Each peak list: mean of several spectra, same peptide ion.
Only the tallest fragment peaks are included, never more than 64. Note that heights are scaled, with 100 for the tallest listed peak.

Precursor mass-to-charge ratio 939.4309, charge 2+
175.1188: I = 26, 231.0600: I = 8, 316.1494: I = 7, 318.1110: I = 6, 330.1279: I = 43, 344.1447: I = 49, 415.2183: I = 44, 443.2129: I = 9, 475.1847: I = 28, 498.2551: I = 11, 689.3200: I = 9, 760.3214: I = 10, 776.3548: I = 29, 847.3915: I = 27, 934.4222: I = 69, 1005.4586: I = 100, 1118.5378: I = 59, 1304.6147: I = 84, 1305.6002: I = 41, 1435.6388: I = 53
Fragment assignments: 175.1188 y1; 689.3200 y5; 776.3548 y6; 847.3915 y7; 934.4222 y8; 1005.4586 y9; 1118.5378 y10; 1304.6147 y12; 1435.6388 y13; 330.1279 b3; 443.2129 b4; 760.3214 b7; 415.2183 a4; 231.0600 internal-N[Deamidated]D; 318.1110 internal-MGE; 344.1447 internal-N[Deamidated]DI; 475.1847 internal-N[Deamidated]DIM; 1305.6002 y12 M+1
Matches: {"VN[Deamidated]DIMGEIASASEEQQR": "99%"}
Chemical formula: C75H124N22O32S
Monoisotopic mass: 1876.8473 Da

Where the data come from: Sample origin: Escherichia coli. For these spectra the fragmentation method was HCD.